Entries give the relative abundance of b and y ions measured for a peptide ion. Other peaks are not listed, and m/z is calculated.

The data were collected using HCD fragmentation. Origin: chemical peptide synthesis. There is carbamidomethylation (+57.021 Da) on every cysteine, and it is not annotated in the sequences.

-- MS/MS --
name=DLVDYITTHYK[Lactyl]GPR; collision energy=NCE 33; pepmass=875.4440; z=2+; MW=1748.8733
m/e | rel_int | Annotation
--- | --- | ---
175.1190 | 10000 | y(1)
229.1183 | 3940 | b(2)
272.1717 | 648 | y(2)
328.1867 | 1288 | b(3)
443.2137 | 1852 | b(4)
516.2671 | 1204 | y(8)++
529.3093 | 723 | y(4)
572.8091 | 420 | y(9)++
606.2770 | 940 | b(5)
611.2930 | 3291 | b(10)++
692.3726 | 542 | y(5)
761.3884 | 1144 | y(12)++
788.3881 | 2266 | b(13)++
820.4087 | 1110 | b(7)
829.4315 | 1788 | y(6)
930.4792 | 2043 | y(7)
1031.5269 | 4902 | y(8)
1144.6110 | 2634 | y(9)
1307.6743 | 1403 | y(10)
1422.7012 | 2145 | y(11)

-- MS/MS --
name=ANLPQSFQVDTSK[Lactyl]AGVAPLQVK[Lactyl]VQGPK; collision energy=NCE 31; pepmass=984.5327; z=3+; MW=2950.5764
m/e | rel_int | Annotation
--- | --- | ---
147.1128 | 875 | y(1)
186.0873 | 4099 | b(2)
244.1656 | 1396 | y(2)
299.1714 | 2021 | b(3)
301.1870 | 1969 | y(3)
396.2242 | 175 | b(4)
414.2529 | 155 | y(7)++
429.2456 | 861 | y(4)
478.2822 | 527 | y(8)++
524.2827 | 770 | b(5)
528.3140 | 1595 | y(5)
583.3506 | 2842 | y(10)++
611.3148 | 644 | b(6)
618.8691 | 926 | y(11)++
668.4034 | 21 | y(12)++
728.4301 | 2230 | y(6)
744.8701 | 221 | b(13)++
758.3832 | 1000 | b(7)
780.3887 | 415 | b(14)++
808.8994 | 169 | b(15)++
827.4985 | 1278 | y(7)
832.4907 | 72 | y(15)++
858.4336 | 215 | b(16)++
886.4418 | 597 | b(8)
955.5571 | 2094 | y(8)
985.5101 | 8652 | b(9)
1068.6411 | 187 | y(9)
1100.5371 | 256 | b(10)
1112.5841 | 590 | b(21)++
1165.6940 | 10000 | y(10)
1201.5848 | 82 | b(11)
1212.6421 | 155 | b(22)++
1214.6577 | 338 | y(22)++
1236.7311 | 3645 | y(11)
1278.6870 | 80 | y(23)++
1288.6168 | 964 | b(12)
1327.2134 | 381 | y(24)++
1335.7994 | 340 | y(12)
1354.7163 | 153 | b(25)++
1392.8209 | 1389 | y(13)
1403.2427 | 79 | b(26)++
1463.8580 | 341 | y(14)
1488.7329 | 343 | b(13)
1559.7700 | 160 | b(14)
1616.7915 | 98 | b(15)
1751.0061 | 73 | y(16)
1967.0808 | 61 | y(18)

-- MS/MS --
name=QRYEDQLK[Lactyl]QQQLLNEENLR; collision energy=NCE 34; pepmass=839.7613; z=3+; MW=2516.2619
m/e | rel_int | Annotation
--- | --- | ---
175.1190 | 2654 | y(1)
285.1670 | 761 | b(2)
288.2030 | 923 | y(2)
346.6536 | 215 | b(5)++
402.2459 | 1830 | y(3)
410.6828 | 428 | b(6)++
448.2303 | 243 | b(3)
531.2885 | 2045 | y(4)
567.2829 | 787 | b(8)++
577.2729 | 1055 | b(4)
631.3122 | 380 | b(9)++
660.3311 | 2382 | y(5)
692.2998 | 4412 | b(5)
695.3415 | 937 | b(10)++
759.3708 | 1161 | b(11)++
774.3741 | 8101 | y(6)
820.3584 | 3608 | b(6)
887.4581 | 10000 | y(7)
933.4424 | 7061 | b(7)
1000.5422 | 7168 | y(8)
1115.5404 | 572 | b(17)++
1128.6007 | 4722 | y(9)
1133.5586 | 4858 | b(8)
1256.6593 | 3411 | y(10)
1261.6172 | 2201 | b(9)
1384.7179 | 2491 | y(11)
1389.6757 | 1165 | b(10)
1584.8340 | 519 | y(12)

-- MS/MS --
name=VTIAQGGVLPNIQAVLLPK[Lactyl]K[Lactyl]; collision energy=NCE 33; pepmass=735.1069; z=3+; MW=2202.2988
m/e | rel_int | Annotation
--- | --- | ---
110.0706 | 2710 | y(1)++
201.1234 | 3188 | b(2)
314.2074 | 628 | b(3)
419.2500 | 1169 | y(2)
516.3028 | 10000 | y(3)
629.3868 | 2549 | y(4)
726.4145 | 1078 | b(8)
742.4709 | 2299 | y(5)
839.4985 | 1738 | b(9)
841.5393 | 1548 | y(6)
912.5764 | 2139 | y(7)
1040.6350 | 1080 | y(8)
1050.5942 | 735 | b(11)

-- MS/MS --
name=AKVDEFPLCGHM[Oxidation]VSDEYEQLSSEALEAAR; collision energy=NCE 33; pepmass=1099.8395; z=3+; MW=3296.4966
m/e | rel_int | Annotation
--- | --- | ---
175.1190 | 3635 | y(1)
200.1394 | 2391 | b(2)
299.2078 | 2073 | b(3)
317.1932 | 2388 | y(3)
559.3198 | 1886 | y(5)
630.3569 | 1655 | y(6)
846.4316 | 2325 | y(8)
933.4636 | 10000 | y(9)
1046.5476 | 4692 | y(10)
1174.6062 | 5112 | y(11)
1303.6488 | 2808 | y(12)
1466.7122 | 2323 | y(13)
1797.8137 | 2118 | y(16)

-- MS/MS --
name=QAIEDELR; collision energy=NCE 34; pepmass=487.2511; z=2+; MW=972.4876
m/e | rel_int | Annotation
--- | --- | ---
175.1190 | 6709 | y(1)
200.1030 | 1501 | b(2)
288.2030 | 4988 | y(2)
313.1870 | 649 | b(3)
387.7032 | 310 | y(6)++
417.2456 | 4326 | y(3)
532.2725 | 5176 | y(4)
661.3151 | 10000 | y(5)
774.3992 | 7388 | y(6)
845.4363 | 1771 | y(7)

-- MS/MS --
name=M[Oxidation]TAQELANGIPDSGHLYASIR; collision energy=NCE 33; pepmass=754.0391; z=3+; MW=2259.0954
m/e | rel_int | Annotation
--- | --- | ---
175.1190 | 2930 | y(1)
249.0903 | 2539 | b(2)
288.2030 | 885 | y(2)
320.1275 | 805 | b(3)
375.2350 | 435 | y(3)
430.2429 | 429 | y(7)++
446.2722 | 296 | y(4)
502.2696 | 403 | y(9)++
559.7831 | 344 | y(10)++
608.3094 | 4922 | y(11)++
609.3355 | 685 | y(5)
693.3622 | 429 | y(13)++
722.4196 | 543 | y(6)
750.3837 | 672 | y(14)++
859.4785 | 513 | y(7)
916.4999 | 575 | y(8)
932.4142 | 333 | b(9)
1003.5320 | 1726 | y(9)
1118.5588 | 410 | y(10)
1215.6117 | 10000 | y(11)
1385.7172 | 430 | y(13)

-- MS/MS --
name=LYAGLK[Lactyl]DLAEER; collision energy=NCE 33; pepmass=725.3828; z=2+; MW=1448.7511
m/e | rel_int | Annotation
--- | --- | ---
175.1190 | 1633 | y(1)
277.1547 | 4304 | b(2)
304.1616 | 2131 | y(2)
348.1918 | 600 | b(3)
405.2133 | 908 | b(4)
433.2041 | 935 | y(3)
466.7378 | 742 | y(7)++
504.2412 | 2133 | y(4)
518.2973 | 205 | b(5)
523.2798 | 691 | y(8)++
551.7906 | 204 | y(9)++
587.3091 | 334 | y(10)++
617.3253 | 3743 | y(5)
668.8408 | 159 | y(11)++
732.3522 | 6255 | y(6)
833.4404 | 74 | b(7)
932.4683 | 7095 | y(7)
1045.5524 | 1666 | y(8)
1102.5739 | 7959 | y(9)
1146.6041 | 87 | b(10)
1173.6110 | 10000 | y(10)
1336.6743 | 881 | y(11)

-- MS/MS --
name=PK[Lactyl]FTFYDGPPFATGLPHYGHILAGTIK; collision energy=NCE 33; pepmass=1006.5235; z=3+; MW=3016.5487
m/e | rel_int | Annotation
--- | --- | ---
147.1128 | 1550 | y(1)
260.1969 | 1283 | y(2)
298.1761 | 10000 | b(2)
418.2660 | 1902 | y(4)
445.2445 | 4551 | b(3)
489.3031 | 1432 | y(5)
546.2922 | 2035 | b(4)
563.2662 | 508 | b(9)++
602.3872 | 1741 | y(6)
605.3406 | 717 | y(11)++
653.8669 | 2764 | y(12)++
693.3607 | 689 | b(5)
715.4713 | 597 | y(7)
852.5302 | 802 | y(8)
856.4219 | 726 | b(15)++
856.4240 | 726 | b(6)
909.5516 | 2145 | y(9)
971.4509 | 1415 | b(7)
995.5491 | 2302 | y(19)++
1024.0598 | 1570 | y(20)++
1028.4724 | 1976 | b(8)
1072.6150 | 2362 | y(10)
1081.5732 | 746 | y(21)++
1163.1050 | 905 | y(22)++
1209.6738 | 625 | y(11)
1306.7267 | 7612 | y(12)
1419.8107 | 690 | y(13)
1476.8322 | 1754 | y(14)
1577.8799 | 1237 | y(15)
1648.9170 | 692 | y(16)

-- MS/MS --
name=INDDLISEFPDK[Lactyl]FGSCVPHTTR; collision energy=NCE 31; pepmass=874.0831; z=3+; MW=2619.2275
m/e | rel_int | Annotation
--- | --- | ---
175.1190 | 6304 | y(1)
228.1343 | 2668 | b(2)
276.1666 | 1973 | y(2)
343.1612 | 3020 | b(3)
377.2143 | 1443 | y(3)
458.1881 | 7373 | b(4)
507.7429 | 62 | y(9)++
571.2722 | 2700 | b(5)
611.3260 | 10000 | y(5)
681.3351 | 1470 | y(11)++
684.3563 | 263 | b(6)
710.3944 | 1849 | y(6)
771.3883 | 131 | b(7)
787.3750 | 438 | y(13)++
832.3961 | 4221 | b(14)++
860.9092 | 4221 | y(14)++
1014.4785 | 321 | y(9)
1025.4885 | 650 | y(17)++
1053.9880 | 941 | b(18)++
1082.0306 | 970 | y(18)++
1139.5441 | 443 | y(19)++
1144.5521 | 373 | b(10)
1361.6631 | 415 | y(11)
1459.6951 | 124 | b(12)

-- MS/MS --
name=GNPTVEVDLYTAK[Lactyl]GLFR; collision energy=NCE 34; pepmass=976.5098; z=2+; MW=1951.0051
m/e | rel_int | Annotation
--- | --- | ---
172.0717 | 1075 | b(2)
175.1190 | 2673 | y(1)
269.1244 | 615 | b(3)
322.1874 | 1395 | y(2)
370.1721 | 897 | b(4)
435.2714 | 325 | y(3)
469.2405 | 824 | b(5)
492.2929 | 3313 | y(4)
598.2831 | 861 | b(6)
692.4090 | 2102 | y(5)
697.3515 | 289 | b(7)
763.4461 | 2563 | y(6)
864.4938 | 4822 | y(7)
890.9776 | 225 | y(15)++
1027.5571 | 6489 | y(8)
1140.6411 | 5391 | y(9)
1255.6681 | 10000 | y(10)
1354.7366 | 6260 | y(11)
1483.7792 | 9165 | y(12)
1582.8475 | 2681 | y(13)
1683.8953 | 1091 | y(14)
1780.9480 | 360 | y(15)